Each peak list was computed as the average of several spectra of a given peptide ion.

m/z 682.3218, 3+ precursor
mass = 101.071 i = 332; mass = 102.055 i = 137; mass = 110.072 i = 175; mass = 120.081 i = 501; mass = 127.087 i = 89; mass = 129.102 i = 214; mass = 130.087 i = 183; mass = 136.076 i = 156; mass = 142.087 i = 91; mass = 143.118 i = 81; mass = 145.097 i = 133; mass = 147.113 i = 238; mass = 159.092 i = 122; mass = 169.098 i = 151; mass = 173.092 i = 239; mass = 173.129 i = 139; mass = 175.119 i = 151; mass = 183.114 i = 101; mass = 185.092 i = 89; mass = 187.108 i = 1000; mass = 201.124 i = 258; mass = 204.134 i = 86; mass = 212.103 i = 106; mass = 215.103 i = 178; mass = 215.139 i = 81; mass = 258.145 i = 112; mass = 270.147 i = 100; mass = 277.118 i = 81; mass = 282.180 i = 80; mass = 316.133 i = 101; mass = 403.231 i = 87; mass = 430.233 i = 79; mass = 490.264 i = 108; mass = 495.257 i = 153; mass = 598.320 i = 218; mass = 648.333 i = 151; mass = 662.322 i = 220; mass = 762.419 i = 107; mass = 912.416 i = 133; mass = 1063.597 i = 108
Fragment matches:
m/z 147.113: y1 +K
m/z 662.322: y6
m/z 215.103: b2 +DV
m/z 129.102: y1-H2O
m/z 130.087: y1-NH3
m/z 258.145: y2-H2O
m/z 430.233: y4-CH4SO
m/z 598.320: y6-CH4SO
m/z 187.108: a2
m/z 316.133: int PAM(ox)
m/z 101.071: Q immonium
m/z 102.055: E immonium
m/z 120.081: F immonium
Peptide call: DVQTAVFEIETQPAM(ox)AEK with a sodium ion in place of a proton (+21.982 Da); the site is not settled [0.60]

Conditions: The sample derives from Escherichia coli. Fragmentation mode: HCD.